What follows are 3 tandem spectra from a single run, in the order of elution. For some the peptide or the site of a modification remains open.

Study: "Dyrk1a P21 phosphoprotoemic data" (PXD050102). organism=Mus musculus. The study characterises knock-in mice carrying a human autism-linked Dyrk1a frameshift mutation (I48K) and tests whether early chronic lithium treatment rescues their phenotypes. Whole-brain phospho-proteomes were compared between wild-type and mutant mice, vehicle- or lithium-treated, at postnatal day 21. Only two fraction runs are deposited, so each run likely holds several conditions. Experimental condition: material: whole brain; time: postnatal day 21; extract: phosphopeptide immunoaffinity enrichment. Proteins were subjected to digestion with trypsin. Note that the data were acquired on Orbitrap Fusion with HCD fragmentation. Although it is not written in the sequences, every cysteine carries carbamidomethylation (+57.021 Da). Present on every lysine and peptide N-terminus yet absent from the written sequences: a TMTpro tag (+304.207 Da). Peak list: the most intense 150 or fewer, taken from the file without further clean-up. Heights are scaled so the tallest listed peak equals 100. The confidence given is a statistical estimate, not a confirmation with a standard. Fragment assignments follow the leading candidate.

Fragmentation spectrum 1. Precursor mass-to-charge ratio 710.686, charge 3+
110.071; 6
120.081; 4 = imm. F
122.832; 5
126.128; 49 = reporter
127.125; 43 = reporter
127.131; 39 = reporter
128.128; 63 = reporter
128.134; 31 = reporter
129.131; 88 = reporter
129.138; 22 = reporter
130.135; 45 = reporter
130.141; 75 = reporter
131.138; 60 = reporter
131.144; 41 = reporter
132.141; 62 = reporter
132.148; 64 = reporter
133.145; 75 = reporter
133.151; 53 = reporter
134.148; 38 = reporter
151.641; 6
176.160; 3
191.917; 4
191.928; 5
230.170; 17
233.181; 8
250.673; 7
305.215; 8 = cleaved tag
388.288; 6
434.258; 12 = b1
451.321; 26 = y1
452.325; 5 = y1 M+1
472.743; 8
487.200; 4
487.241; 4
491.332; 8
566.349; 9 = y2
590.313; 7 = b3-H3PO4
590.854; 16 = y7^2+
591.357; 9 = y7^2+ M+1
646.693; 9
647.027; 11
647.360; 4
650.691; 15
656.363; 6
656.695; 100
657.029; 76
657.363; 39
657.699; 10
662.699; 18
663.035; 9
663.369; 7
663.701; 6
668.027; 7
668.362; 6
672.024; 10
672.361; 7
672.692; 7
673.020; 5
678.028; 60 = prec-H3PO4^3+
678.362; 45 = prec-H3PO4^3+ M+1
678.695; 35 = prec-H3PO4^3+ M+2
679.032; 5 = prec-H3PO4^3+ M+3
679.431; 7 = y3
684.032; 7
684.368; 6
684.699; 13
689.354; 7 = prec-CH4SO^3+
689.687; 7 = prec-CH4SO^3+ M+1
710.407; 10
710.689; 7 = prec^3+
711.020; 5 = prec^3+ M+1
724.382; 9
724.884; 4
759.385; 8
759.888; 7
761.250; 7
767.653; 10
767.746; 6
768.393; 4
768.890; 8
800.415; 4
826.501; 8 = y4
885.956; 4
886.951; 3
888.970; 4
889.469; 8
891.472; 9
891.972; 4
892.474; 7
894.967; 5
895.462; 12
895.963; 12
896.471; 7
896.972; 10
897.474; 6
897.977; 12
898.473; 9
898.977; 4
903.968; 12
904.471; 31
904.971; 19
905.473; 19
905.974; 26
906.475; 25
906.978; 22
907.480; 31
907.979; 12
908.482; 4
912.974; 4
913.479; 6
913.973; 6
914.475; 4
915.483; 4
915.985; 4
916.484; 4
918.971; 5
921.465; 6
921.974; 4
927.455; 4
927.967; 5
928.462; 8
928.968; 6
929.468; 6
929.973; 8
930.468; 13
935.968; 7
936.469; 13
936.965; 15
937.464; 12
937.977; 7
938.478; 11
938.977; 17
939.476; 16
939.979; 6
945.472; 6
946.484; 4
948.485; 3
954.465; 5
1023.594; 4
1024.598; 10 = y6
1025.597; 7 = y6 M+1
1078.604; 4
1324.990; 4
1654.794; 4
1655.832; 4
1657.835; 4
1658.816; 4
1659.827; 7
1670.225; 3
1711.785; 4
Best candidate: ES(+79.97)SM(+15.99)DRPTFLDK
Reliability: 50%
Alternative assignments: ESS(+79.97)M(+15.99)DRPTFLDK - 50%
The peaks do not settle the modification site.
Source protein: Trinucleotide repeat-containing gene 6C protein (Tnrc6c, Q3UHC0)
Neutral mass: 2129.036 Da

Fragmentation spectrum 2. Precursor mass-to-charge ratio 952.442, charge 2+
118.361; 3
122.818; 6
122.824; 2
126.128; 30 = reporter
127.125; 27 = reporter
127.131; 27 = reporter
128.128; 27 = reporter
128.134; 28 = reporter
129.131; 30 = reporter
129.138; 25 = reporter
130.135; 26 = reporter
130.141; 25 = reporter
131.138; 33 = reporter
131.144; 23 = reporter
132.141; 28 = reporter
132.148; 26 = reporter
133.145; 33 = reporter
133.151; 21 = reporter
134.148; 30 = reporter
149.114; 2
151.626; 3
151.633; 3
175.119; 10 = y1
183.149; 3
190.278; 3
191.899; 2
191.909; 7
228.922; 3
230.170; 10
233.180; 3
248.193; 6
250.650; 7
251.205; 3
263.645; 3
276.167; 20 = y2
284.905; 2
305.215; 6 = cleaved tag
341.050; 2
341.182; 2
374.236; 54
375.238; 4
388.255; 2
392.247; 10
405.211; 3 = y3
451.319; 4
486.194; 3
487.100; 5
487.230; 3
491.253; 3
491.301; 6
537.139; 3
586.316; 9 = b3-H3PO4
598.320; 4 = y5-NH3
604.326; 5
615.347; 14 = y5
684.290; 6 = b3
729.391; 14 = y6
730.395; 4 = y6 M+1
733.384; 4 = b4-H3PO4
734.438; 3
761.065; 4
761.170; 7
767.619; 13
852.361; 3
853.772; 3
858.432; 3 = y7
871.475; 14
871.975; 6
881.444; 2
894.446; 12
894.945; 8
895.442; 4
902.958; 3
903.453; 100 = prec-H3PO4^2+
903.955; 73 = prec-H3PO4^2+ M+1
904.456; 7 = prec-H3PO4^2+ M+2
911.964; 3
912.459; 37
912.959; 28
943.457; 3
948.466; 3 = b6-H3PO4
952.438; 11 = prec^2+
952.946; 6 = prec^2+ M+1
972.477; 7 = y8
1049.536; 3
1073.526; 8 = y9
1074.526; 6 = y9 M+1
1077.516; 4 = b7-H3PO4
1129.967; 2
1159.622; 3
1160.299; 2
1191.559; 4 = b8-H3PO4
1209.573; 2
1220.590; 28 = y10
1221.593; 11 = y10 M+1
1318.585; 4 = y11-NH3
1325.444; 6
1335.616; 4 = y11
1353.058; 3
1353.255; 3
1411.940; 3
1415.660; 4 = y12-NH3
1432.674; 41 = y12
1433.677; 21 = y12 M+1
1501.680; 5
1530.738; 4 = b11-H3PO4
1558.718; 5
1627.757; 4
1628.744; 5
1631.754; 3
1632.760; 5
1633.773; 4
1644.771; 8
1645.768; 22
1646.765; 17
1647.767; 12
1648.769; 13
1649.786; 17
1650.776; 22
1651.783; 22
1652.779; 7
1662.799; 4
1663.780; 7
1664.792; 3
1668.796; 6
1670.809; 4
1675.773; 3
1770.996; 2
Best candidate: S(+79.97)PDFTNENPLETR
Reliability: 99%
Alternative assignments: none found
Source protein: Sodium/potassium-transporting ATPase subunit alpha-1 (Atp1a1, Q8VDN2)
Neutral mass: 1902.869 Da

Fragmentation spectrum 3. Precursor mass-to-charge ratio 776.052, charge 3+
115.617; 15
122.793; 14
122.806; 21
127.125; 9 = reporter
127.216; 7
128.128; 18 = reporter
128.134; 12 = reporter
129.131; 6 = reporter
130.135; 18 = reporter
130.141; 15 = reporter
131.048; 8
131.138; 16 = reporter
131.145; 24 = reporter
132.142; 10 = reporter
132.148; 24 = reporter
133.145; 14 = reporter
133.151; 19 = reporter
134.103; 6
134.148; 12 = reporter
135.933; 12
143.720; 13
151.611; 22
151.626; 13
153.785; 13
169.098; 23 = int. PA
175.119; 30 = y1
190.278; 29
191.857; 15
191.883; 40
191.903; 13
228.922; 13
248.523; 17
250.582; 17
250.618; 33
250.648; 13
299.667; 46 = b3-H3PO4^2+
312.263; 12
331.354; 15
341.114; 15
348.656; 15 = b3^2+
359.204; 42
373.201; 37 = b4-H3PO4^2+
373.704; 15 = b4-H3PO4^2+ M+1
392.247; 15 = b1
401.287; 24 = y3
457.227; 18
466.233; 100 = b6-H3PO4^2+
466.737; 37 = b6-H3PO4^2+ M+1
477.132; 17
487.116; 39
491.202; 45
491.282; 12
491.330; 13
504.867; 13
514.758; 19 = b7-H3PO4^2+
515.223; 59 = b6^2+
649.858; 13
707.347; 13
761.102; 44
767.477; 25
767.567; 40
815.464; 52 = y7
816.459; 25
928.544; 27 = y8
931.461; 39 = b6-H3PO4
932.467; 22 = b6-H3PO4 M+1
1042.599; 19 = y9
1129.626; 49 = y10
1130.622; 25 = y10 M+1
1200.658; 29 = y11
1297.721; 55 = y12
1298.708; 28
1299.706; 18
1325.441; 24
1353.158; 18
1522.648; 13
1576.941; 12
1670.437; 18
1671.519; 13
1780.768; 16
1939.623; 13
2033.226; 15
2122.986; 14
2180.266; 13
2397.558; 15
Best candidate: SHS(+79.97)FADPASNLGLEDIIR
Reliability: 90%
Alternative assignments: S(+79.97)HSFADPASNLGLEDIIR - 5%
The peaks do not settle the modification site.
Source protein: Nuclear receptor corepressor 1 (Ncor1, Q60974)
Neutral mass: 2325.134 Da